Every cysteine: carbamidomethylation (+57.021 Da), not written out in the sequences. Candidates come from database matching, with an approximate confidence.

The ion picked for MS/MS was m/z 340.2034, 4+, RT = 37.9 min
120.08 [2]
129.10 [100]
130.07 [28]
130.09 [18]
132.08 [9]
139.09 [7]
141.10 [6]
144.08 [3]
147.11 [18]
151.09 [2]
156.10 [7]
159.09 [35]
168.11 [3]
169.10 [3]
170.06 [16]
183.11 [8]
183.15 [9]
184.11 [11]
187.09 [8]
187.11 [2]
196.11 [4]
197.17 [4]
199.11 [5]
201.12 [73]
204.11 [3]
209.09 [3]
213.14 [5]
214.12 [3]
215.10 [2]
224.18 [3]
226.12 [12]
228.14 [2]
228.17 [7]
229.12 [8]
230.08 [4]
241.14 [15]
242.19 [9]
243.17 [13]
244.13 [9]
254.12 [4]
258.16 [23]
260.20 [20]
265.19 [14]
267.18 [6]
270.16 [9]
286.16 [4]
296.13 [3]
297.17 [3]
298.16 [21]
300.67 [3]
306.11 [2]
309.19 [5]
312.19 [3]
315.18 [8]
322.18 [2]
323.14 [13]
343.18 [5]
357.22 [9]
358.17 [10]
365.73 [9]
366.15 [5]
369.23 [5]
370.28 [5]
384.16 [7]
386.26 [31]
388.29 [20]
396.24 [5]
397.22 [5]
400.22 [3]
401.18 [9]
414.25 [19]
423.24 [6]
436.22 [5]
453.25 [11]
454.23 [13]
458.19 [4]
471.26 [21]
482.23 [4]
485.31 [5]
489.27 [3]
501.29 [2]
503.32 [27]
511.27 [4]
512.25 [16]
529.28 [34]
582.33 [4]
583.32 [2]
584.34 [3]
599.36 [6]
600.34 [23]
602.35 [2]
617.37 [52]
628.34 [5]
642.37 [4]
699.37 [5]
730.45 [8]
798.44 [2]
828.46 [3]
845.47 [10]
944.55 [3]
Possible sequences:
1. VKWVDINDKLK - 99%
Explained intensity: 51% | From protein: ADP-ribose pyrophosphatase, mitochondrial (NUDT9, Q9BW91) | Protein's organism: Homo sapiens
Fragment assignments: y1-H2O 129.10; y1-NH3 130.09; y1 147.11; W immonium 159.09; b2 228.17; y2-H2O 242.19; y2 260.20; y5-NH3^2 300.67; y5^2 309.19; y6-NH3^2 357.22; int(NDK) 358.17; y6^2 365.73; y3-H2O 370.28; a3 386.26; y3 388.29; b3-H2O 396.24; b3-NH3 397.22; int(WVD) 401.18; b3 414.25; y7^2 423.24; int(DIND) 458.19; int(INDK) 471.26; y4-H2O 485.31; y4 503.32; int(KWVD) 529.28; y5-H2O 599.36; y5-NH3 600.34; y5 617.37; y6 730.45; y7-NH3 828.46; y7 845.47; y8 944.55

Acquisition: Species: Homo sapiens. Proteolysis: trypsin. Fragmented using HCD.